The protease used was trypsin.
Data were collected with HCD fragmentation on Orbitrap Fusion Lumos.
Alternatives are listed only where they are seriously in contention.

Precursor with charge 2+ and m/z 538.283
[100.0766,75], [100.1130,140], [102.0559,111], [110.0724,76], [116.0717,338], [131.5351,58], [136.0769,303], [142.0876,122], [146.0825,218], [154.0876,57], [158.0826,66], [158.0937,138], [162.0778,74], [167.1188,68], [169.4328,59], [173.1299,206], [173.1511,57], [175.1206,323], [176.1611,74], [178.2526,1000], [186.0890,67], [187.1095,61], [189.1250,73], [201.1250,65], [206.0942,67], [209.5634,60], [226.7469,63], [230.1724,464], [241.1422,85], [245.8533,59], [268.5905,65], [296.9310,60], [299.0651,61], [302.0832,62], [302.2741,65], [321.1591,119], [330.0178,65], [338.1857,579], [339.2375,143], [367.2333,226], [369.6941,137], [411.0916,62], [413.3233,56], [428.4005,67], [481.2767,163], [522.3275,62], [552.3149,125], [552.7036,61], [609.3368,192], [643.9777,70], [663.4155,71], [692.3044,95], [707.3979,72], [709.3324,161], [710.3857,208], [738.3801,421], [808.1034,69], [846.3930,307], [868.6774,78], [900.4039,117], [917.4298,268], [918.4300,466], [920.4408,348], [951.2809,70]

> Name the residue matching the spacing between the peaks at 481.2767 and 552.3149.
Peak-to-peak difference 71.0382; matches alanine (A), residue mass 71.0371.

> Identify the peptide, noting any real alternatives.
(tmt)-HNAGEYR, 98%

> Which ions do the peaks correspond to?
ion	m/z
y1	175.1206
y2	338.1857
y6	709.3324
b1	367.2333
b2	481.2767
b3	552.3149
b4	609.3368
b5	738.3801
b5++	369.6941
y1-NH3	158.0937
y2-NH3	321.1591
y6-NH3	692.3044
a1	339.2375
a5	710.3857
Imm-E	102.0559
Imm-H	110.0724
Imm-Y	136.0769
whole tag	230.1724

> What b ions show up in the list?
b1, b2, b3, b4 and b5.

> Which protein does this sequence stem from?
4Fe-4S ferredoxin (Dhaf_0249, B8G0P8), residues 272 to 278.